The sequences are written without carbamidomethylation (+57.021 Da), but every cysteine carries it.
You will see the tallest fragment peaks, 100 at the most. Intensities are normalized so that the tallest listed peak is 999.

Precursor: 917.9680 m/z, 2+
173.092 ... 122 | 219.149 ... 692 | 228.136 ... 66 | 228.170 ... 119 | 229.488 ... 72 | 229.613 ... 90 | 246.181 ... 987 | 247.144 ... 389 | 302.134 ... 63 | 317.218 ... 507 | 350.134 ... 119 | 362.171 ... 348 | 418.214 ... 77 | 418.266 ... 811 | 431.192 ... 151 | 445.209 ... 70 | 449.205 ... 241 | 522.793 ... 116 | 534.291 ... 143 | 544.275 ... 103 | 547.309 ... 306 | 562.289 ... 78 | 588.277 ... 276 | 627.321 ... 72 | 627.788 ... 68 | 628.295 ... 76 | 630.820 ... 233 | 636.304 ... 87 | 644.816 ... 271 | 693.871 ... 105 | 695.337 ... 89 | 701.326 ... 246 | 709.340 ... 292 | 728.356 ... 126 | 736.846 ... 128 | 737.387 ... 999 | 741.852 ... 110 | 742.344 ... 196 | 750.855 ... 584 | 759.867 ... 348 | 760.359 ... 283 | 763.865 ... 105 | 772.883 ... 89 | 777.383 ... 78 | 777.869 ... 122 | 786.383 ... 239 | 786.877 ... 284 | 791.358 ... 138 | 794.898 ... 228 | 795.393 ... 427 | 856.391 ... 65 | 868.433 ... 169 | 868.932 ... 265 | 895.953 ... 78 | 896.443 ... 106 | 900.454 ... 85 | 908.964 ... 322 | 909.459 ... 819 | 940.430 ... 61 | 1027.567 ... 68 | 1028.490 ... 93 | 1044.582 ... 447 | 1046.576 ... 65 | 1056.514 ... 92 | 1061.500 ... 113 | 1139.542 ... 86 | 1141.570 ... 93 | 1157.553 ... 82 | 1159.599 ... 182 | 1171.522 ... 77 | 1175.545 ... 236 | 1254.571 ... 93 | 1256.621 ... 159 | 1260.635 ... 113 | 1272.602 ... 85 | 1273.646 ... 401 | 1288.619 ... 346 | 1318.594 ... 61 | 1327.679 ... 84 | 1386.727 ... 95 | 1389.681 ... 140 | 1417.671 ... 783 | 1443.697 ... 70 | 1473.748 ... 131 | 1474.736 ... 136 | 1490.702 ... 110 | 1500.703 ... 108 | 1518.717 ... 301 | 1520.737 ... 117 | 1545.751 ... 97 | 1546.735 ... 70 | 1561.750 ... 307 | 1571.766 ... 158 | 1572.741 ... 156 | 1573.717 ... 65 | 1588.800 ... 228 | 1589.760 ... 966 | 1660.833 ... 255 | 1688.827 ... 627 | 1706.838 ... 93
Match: VFDSLNDNRNIETAVK [99%]
Theoretical neutral mass: 1833.9221 Da
Matched intensity: 79%
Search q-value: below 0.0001
Protein: Pyruvate carboxylase c-terminal domain (pycA, O67484)
Protein's organism: Aquifex aeolicus
Fragment annotation: [(173.09, "int. TA"), (219.15, "a2"), (228.14, "int. LN"), (228.17, "y2-H2O"), (246.18, "y2"), (247.14, "b2"), (302.13, "int. ETA"), (317.22, "y3"), (350.13, "int. FDS"), (362.17, "b3"), (418.27, "y4"), (431.19, "b4-H2O"), (449.21, "b4"), (522.79, "y9++"), (534.29, "a5"), (544.28, "b5-H2O"), (547.31, "y5"), (562.29, "b5"), (588.28, "b10++"), (636.30, "b11-NH3++"), (644.82, "b11++"), (693.87, "y12++"), (709.34, "b12++"), (737.39, "y13++"), (750.86, "b13-H2O++"), (759.87, "b13++"), (786.38, "b14-H2O++"), (786.88, "b14-NH3++"), (791.36, "b7"), (794.90, "y14++"), (795.39, "y14++ 13C"), (868.43, "y15++"), (868.93, "y15++ 13C"), (908.96, "parent-H2O++"), (909.46, "parent-NH3++"), (1044.58, "y9"), (1061.50, "b9"), (1159.60, "y10"), (1175.55, "b10"), (1256.62, "y11-NH3"), (1260.64, "a11"), (1273.65, "y11"), (1288.62, "b11"), (1386.73, "y12"), (1389.68, "a12"), (1417.67, "b12"), (1473.75, "y13"), (1500.70, "b13-H2O"), (1518.72, "b13"), (1561.75, "a14"), (1572.74, "b14-NH3"), (1588.80, "y14"), (1589.76, "b14"), (1660.83, "a15"), (1688.83, "b15")]

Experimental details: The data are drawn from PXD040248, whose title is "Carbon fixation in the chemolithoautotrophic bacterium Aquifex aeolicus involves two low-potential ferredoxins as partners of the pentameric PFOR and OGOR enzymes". The biological material was derived from Aquifex aeolicus. Experimental condition: strain: VF5; material: cells; medium: SME mineral medium with H2/CO2 and thiosulfate; time: late exponential phase; extract: soluble fraction. Peptides were produced with trypsin as the protease. Acquired on Q Exactive with HCD.